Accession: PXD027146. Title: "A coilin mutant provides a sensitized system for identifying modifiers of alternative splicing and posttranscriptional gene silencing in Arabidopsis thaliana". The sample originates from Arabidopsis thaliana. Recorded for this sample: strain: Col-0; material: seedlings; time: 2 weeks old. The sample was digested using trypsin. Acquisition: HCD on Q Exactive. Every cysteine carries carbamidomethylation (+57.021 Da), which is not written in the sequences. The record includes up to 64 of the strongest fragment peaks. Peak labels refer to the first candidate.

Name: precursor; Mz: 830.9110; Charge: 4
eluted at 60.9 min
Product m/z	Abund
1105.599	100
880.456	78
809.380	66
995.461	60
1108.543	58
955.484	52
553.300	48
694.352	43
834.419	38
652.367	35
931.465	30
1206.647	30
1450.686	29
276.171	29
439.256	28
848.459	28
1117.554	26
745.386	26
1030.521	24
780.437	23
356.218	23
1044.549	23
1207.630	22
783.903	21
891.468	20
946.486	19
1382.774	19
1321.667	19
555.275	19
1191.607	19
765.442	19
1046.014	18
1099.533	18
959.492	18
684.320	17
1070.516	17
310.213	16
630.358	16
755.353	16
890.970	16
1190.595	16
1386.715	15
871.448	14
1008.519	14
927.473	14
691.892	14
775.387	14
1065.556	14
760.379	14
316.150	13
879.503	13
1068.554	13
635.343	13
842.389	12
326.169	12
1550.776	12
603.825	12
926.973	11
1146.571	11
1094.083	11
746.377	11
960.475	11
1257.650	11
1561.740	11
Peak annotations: 694.352 y6, 809.380 y7 +N[Deamidated], 995.461 y8 +W, 1108.543 y9 +L, 1321.667 y11 +NV, 1450.686 y12 +E, 775.387 y13^2 +V, 880.456 y15^2 +PL, 1046.014 y18^2 +DSE, 276.171 b2 +FK, 959.492 b9, 1030.521 b10 +A, 1117.554 b11 +S, 1561.740 b15, 630.358 y6-CH4SO, 745.386 y7-CH4SO, 931.465 y8-CH4SO, 1044.549 y9-CH4SO, 1190.595 y10-NH3, 1257.650 y11-CH4SO, 848.459 y15-CH4SO^2, 871.448 y15-H2O^2, 1099.533 b11-H2O, 926.973 b18-H2O^2, 927.473 b18-NH3^2, 310.213 int(PLV), 316.150 int(SLD), 439.256 int(EPLV), 553.300 int(PLVEN), 555.275 int(PLAGTD), 652.367 int(PLVENV), 1191.607 y10-NH3 13C
Suggested sequence: FKPLAGTDEASLDSEPLVENVLWN[Deamidated]GNM[Oxidation]TKK
Chance of being right: 90%
Formula: C146H230N36O50S | Matched intensity: 57% | Bond coverage: 13 of 29 | Protein match: Coilin (COIL, Q8RWK8) | Taxon: Arabidopsis thaliana | Measured neutral mass: 3319.615 Da | Order not shown by the fragments: F1-K2, P3-E9, D13-E15, P16-L17, N20-V21, G25-K30